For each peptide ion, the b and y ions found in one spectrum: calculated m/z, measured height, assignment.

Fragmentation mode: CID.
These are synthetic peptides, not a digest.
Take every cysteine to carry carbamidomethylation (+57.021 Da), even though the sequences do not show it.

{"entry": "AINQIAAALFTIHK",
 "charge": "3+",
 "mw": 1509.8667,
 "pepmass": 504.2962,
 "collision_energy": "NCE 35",
 "peaks": [[147.1128, 1, "y1"], [185.1284, 100, "b2"], [199.1315, 1, "y3²⁺"], [249.6554, 1, "y4²⁺"], [284.1717, 7, "y2"], [299.1714, 14, "b3"], [323.1896, 3, "y5²⁺"], [379.7316, 5, "y6²⁺"], [397.2558, 6, "y3"], [415.2502, 6, "y7²⁺"], [427.2299, 17, "b4"], [450.7687, 9, "y8²⁺"], [486.2873, 63, "y9²⁺"], [498.3035, 16, "y4"], [540.3140, 15, "b5"], [542.8293, 96, "y10²⁺"], [606.8586, 59, "y11²⁺"], [611.3511, 4, "b6"], [645.3719, 22, "y5"], [682.3882, 17, "b7"], [682.8879, 17, "b13²⁺"], [720.4221, 22, "y13²⁺"], [753.4254, 10, "b8"], [758.4559, 10, "y6"], [829.4930, 13, "y7"], [866.5094, 2, "b9"], [900.5302, 9, "y8"], [971.5673, 14, "y9"], [1013.5778, 1, "b10"], [1084.6514, 8, "y10"], [1114.6255, 1, "b11"]]}

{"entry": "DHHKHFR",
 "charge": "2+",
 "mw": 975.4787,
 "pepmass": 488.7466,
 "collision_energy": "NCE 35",
 "peaks": [[175.1190, 3, "y1"], [253.0931, 18, "b2"], [294.1743, 1, "y4²⁺"], [322.1874, 4, "y2"], [328.1566, 1, "b5²⁺"], [362.7037, 13, "y5²⁺"], [390.1520, 5, "b3"], [401.6908, 1, "b6²⁺"], [431.2332, 100, "y6²⁺"], [459.2463, 21, "y3"], [518.2470, 5, "b4"], [587.3412, 15, "y4"], [655.3059, 1, "b5"], [724.4001, 26, "y5"], [802.3743, 2, "b6"], [861.4590, 1, "y6"]]}

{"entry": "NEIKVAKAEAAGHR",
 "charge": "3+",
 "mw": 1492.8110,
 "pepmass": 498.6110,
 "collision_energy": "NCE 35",
 "peaks": [[156.5926, 1, "y2²⁺"], [175.1190, 11, "y1"], [185.1033, 3, "y3²⁺"], [220.6219, 2, "y4²⁺"], [243.1396, 2, "b4²⁺"], [244.0928, 19, "b2"], [256.1404, 4, "y5²⁺"], [292.6738, 1, "b5²⁺"], [312.1779, 6, "y2"], [320.6617, 2, "y6²⁺"], [328.1923, 67, "b6²⁺"], [356.1803, 14, "y7²⁺"], [357.1768, 20, "b3"], [369.1993, 23, "y3"], [392.2398, 3, "b7²⁺"], [420.2278, 14, "y8²⁺"], [427.7584, 9, "b8²⁺"], [440.2365, 29, "y4"], [455.7463, 22, "y9²⁺"], [485.2718, 8, "b4"], [492.2797, 3, "b9²⁺"], [505.2805, 21, "y10²⁺"], [511.2736, 34, "y5"], [527.7982, 4, "b10²⁺"], [563.3168, 4, "b11²⁺"], [569.3280, 45, "y11²⁺"], [584.3402, 5, "b5"], [591.8275, 2, "b12²⁺"], [625.8701, 100, "y12²⁺"], [640.3162, 23, "y6"], [655.3774, 8, "b6"], [660.3569, 9, "b13²⁺"], [690.3913, 7, "y13²⁺"], [711.3533, 21, "y7"], [783.4723, 7, "b7"], [839.4482, 3, "y8"], [854.5094, 2, "b8"], [910.4854, 3, "y9"], [983.5520, 1, "b9"], [1009.5538, 2, "y10"], [1054.5891, 1, "b10"], [1125.6262, 1, "b11"], [1137.6487, 1, "y11"], [1182.6477, 1, "b12"]]}

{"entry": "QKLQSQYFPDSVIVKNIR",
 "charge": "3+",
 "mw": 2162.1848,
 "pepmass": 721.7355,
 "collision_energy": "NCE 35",
 "peaks": [[257.1608, 2, "b2"], [265.6741, 1, "y4²⁺"], [288.2030, 2, "y2"], [293.1714, 1, "b5²⁺"], [315.2083, 3, "y5²⁺"], [357.2007, 1, "b6²⁺"], [370.2449, 5, "b3"], [371.7503, 11, "y6²⁺"], [402.2459, 18, "y3"], [421.2845, 6, "y7²⁺"], [438.7323, 2, "b7²⁺"], [464.8005, 43, "y8²⁺"], [498.3035, 3, "b4"], [512.2665, 3, "b8²⁺"], [522.3140, 4, "y9²⁺"], [530.3409, 31, "y4"], [570.8404, 49, "y10²⁺"], [585.3355, 4, "b5"], [618.3064, 1, "b10²⁺"], [629.4093, 42, "y5"], [644.3746, 47, "y11²⁺"], [713.3940, 28, "b6"], [725.9062, 6, "y12²⁺"], [742.4934, 43, "y6"], [789.9355, 9, "y13²⁺"], [817.4329, 3, "b14²⁺"], [833.4516, 83, "y14²⁺"], [841.5618, 9, "y7"], [876.4574, 7, "b7"], [881.4803, 2, "b15²⁺"], [897.4809, 45, "y15²⁺"], [928.5938, 12, "y8"], [938.5018, 1, "b16²⁺"], [954.0229, 100, "y16²⁺"], [995.0438, 2, "b17²⁺"], [1023.5258, 5, "b8"], [1043.6207, 5, "y9"], [1120.5786, 1, "b9"], [1140.6736, 27, "y10"], [1235.6055, 3, "b10"], [1287.7419, 6, "y11"], [1322.6376, 1, "b11"], [1421.7059, 1, "b12"], [1450.8053, 1, "y12"], [1534.7900, 1, "b13"], [1578.8639, 1, "y13"], [1633.8584, 1, "b14"]]}

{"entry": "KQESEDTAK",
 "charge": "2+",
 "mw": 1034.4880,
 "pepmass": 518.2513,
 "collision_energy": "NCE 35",
 "peaks": [[257.1608, 5, "b2"], [319.1976, 60, "y3"], [359.1561, 5, "b6²⁺"], [386.2034, 14, "b3"], [390.1745, 15, "y7²⁺"], [434.2245, 100, "y4"], [445.1985, 43, "b8²⁺"], [454.2038, 11, "y8²⁺"], [473.2354, 26, "b4"], [563.2672, 58, "y5"], [650.2991, 7, "y6"], [717.3050, 72, "b6"], [779.3417, 54, "y7"], [818.3527, 14, "b7"], [889.3898, 27, "b8"], [907.4003, 80, "y8"]]}

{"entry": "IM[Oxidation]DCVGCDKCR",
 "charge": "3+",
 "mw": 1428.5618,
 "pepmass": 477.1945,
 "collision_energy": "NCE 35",
 "peaks": [[168.0784, 1, "y2²⁺"], [175.1190, 1, "y1"], [232.1259, 1, "y3²⁺"], [261.1267, 5, "b2"], [289.6394, 1, "y4²⁺"], [335.1496, 1, "y2"], [369.6547, 1, "y5²⁺"], [376.1537, 2, "b3"], [398.1654, 7, "y6²⁺"], [447.6996, 3, "y7²⁺"], [463.2446, 3, "y3"], [527.7150, 9, "y8²⁺"], [536.1843, 1, "b4"], [548.2170, 1, "b9²⁺"], [578.2715, 2, "y4"], [585.2285, 100, "y9²⁺"], [628.2324, 2, "b10²⁺"], [635.2527, 1, "b5"], [658.7462, 66, "y10²⁺"], [692.2742, 1, "b6"], [738.3022, 1, "y5"], [795.3236, 2, "y6"], [852.3049, 1, "b7"], [894.3920, 1, "y7"], [967.3318, 1, "b8"], [1054.4227, 1, "y8"]]}

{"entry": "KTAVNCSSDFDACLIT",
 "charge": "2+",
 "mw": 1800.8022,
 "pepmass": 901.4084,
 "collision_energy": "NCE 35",
 "peaks": [[301.1870, 1, "b3"], [346.2336, 1, "y3"], [400.2554, 7, "b4"], [482.2137, 1, "b9²⁺"], [506.2643, 2, "y4"], [514.2984, 2, "b5"], [577.3014, 2, "y5"], [613.2614, 2, "b11²⁺"], [648.7799, 2, "b12²⁺"], [674.3290, 5, "b6"], [692.3284, 2, "y6"], [728.7952, 9, "b13²⁺"], [761.3610, 4, "b7"], [785.3372, 44, "b14²⁺"], [839.3968, 11, "y7"], [841.8793, 100, "b15²⁺"], [848.3931, 9, "b8"], [954.4237, 2, "y8"], [963.4200, 5, "b9"], [1041.4557, 12, "y9"], [1110.4884, 6, "b10"], [1128.4878, 1, "y10"], [1225.5154, 4, "b11"], [1288.5184, 1, "y11"], [1296.5525, 7, "b12"], [1402.5614, 2, "y12"], [1456.5831, 4, "b13"], [1501.6298, 1, "y13"], [1569.6672, 4, "b14"], [1572.6669, 1, "y14"], [1673.7146, 1, "y15"], [1682.7512, 1, "b15"]]}

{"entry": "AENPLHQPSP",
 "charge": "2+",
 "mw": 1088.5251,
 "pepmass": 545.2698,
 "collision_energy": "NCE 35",
 "peaks": [[201.0870, 7, "b2"], [203.1026, 5, "y2"], [283.1401, 1, "y5²⁺"], [300.1554, 5, "y3"], [315.1299, 5, "b3"], [395.6957, 4, "b7²⁺"], [412.1827, 3, "b4"], [428.2140, 9, "y4"], [444.2221, 5, "b8²⁺"], [445.2299, 25, "y8²⁺"], [487.7382, 100, "b9²⁺"], [525.2667, 12, "b5"], [565.2729, 9, "y5"], [662.3256, 11, "b6"], [775.4097, 23, "y7"], [790.3842, 11, "b7"], [887.4370, 5, "b8"], [889.4526, 8, "y8"], [974.4690, 59, "b9"]]}

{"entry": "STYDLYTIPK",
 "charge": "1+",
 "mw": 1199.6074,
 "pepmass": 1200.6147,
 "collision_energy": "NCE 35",
 "peaks": [[352.1503, 1, "b3"], [357.2496, 11, "y3"], [458.2973, 40, "y4"], [467.1772, 52, "b4"], [580.2613, 82, "b5"], [621.3607, 34, "y5"], [734.4447, 94, "y6"], [743.3246, 69, "b6"], [844.3723, 100, "b7"], [849.4716, 10, "y7"], [957.4564, 82, "b8"], [1012.5350, 8, "y8"], [1054.5092, 13, "b9"], [1113.5826, 2, "y9"]]}

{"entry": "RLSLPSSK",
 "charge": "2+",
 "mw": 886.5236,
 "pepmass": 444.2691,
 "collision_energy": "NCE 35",
 "peaks": [[147.1128, 16, "y1"], [209.6185, 1, "y4²⁺"], [234.1448, 27, "y2"], [266.1605, 1, "y5²⁺"], [270.1924, 2, "b2"], [284.1843, 2, "b5²⁺"], [309.6765, 1, "y6²⁺"], [321.1768, 9, "y3"], [327.7003, 3, "b6²⁺"], [357.2245, 16, "b3"], [371.2163, 1, "b7²⁺"], [418.2296, 55, "y4"], [470.3085, 100, "b4"], [531.3137, 3, "y5"], [567.3613, 9, "b5"], [618.3457, 8, "y6"], [654.3933, 84, "b6"], [731.4298, 11, "y7"], [741.4254, 88, "b7"]]}

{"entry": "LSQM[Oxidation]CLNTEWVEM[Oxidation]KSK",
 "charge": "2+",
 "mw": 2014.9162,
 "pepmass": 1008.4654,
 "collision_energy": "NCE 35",
 "peaks": [[329.1819, 4, "b3"], [362.2398, 9, "y3"], [476.2173, 14, "b4"], [509.2752, 46, "y4"], [526.7577, 1, "y8²⁺"], [577.2816, 3, "y9²⁺"], [634.3030, 4, "y10²⁺"], [636.2480, 14, "b5"], [638.3178, 58, "y5"], [737.3862, 53, "y6"], [749.3320, 14, "b6"], [770.8604, 11, "y12²⁺"], [844.3781, 47, "y13²⁺"], [863.3750, 24, "b7"], [891.8966, 8, "b14²⁺"], [908.4073, 42, "y14²⁺"], [923.4655, 100, "y7"], [951.9233, 24, "y15²⁺"], [964.4227, 33, "b8"], [1052.5081, 41, "y8"], [1093.4652, 20, "b9"], [1153.5558, 48, "y9"], [1267.5988, 86, "y10"], [1279.5446, 16, "b10"], [1378.6130, 28, "b11"], [1380.6827, 33, "y11"], [1507.6555, 21, "b12"], [1540.7134, 33, "y12"], [1654.6909, 9, "b13"], [1687.7488, 7, "y13"], [1782.7859, 5, "b14"], [1815.8074, 1, "y14"], [1869.8180, 2, "b15"]]}

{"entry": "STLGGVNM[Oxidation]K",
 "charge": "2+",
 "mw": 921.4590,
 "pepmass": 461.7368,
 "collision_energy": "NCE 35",
 "peaks": [[147.1128, 31, "y1"], [189.0870, 41, "b2"], [254.1334, 7, "y4²⁺"], [282.6441, 1, "y5²⁺"], [294.1482, 39, "y2"], [302.1711, 27, "b3"], [311.1549, 12, "y6²⁺"], [359.1925, 41, "b4"], [367.6969, 83, "y7²⁺"], [408.1911, 42, "y3"], [416.2140, 46, "b5"], [418.2207, 70, "y8²⁺"], [507.2596, 18, "y4"], [515.2824, 39, "b6"], [564.2810, 41, "y5"], [621.3025, 100, "y6"], [629.3253, 14, "b7"], [734.3865, 59, "y7"], [776.3607, 29, "b8"], [835.4342, 8, "y8"]]}

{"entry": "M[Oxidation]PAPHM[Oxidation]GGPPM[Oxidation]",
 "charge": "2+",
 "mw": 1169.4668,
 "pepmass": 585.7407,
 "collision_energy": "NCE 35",
 "peaks": [[166.0532, 1, "y1"], [245.0954, 32, "b2"], [263.1060, 28, "y2"], [316.1326, 23, "b3"], [360.1588, 65, "y3"], [406.1649, 3, "b8²⁺"], [413.1853, 2, "b4"], [417.1802, 7, "y4"], [428.1780, 6, "y8²⁺"], [454.6913, 24, "b9²⁺"], [463.6966, 57, "y9²⁺"], [474.2017, 11, "y5"], [503.2177, 42, "b10²⁺"], [512.2230, 11, "y10²⁺"], [550.2442, 16, "b5"], [621.2371, 12, "y6"], [697.2796, 11, "b6"], [754.3011, 4, "b7"], [758.2960, 5, "y7"], [811.3226, 48, "b8"], [855.3488, 100, "y8"], [908.3753, 18, "b9"], [926.3859, 19, "y9"], [1005.4281, 1, "b10"], [1023.4387, 4, "y10"]]}